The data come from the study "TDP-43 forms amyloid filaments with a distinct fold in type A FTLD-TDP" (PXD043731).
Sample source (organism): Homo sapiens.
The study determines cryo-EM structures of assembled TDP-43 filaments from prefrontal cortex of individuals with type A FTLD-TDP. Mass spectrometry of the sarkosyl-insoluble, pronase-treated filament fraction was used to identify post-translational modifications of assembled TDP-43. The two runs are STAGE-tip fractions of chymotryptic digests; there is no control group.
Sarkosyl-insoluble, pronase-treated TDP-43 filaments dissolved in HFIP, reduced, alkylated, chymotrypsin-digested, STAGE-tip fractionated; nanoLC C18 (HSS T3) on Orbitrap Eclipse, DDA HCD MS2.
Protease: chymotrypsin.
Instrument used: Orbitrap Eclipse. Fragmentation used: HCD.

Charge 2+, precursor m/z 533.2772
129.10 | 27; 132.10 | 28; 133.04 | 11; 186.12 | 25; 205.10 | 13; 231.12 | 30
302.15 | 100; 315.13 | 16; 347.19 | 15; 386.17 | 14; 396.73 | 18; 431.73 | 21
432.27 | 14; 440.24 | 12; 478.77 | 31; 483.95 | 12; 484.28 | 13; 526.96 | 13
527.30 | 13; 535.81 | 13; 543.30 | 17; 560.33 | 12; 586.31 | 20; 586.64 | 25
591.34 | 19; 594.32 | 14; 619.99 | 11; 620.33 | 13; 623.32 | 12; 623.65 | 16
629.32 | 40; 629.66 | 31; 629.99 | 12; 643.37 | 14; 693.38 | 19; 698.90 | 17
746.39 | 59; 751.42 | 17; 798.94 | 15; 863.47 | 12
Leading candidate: ADQALKHPW
P(correct): 99%
Modified residues: none
Formula: C49H72N14O13
Precursor error: -0.5 ppm
Share of listed intensity explained: 29%
Bond coverage: 4 of 8
From protein: Calcium/calmodulin-dependent protein kinase type II subunit gamma (CAMK2G, Q13555)
Location: 263-271
Taxon: Homo sapiens
Observed mass: 1064.540 Da
Order taken from the database: A1-Q3, L5-H7
Interpreted peaks: [(205.10, "y1"), (302.15, "y2"), (751.42, "y6"), (315.13, "b3"), (386.17, "b4"), (431.73, "y7-NH3(2+)"), (746.39, "b7-H2O")]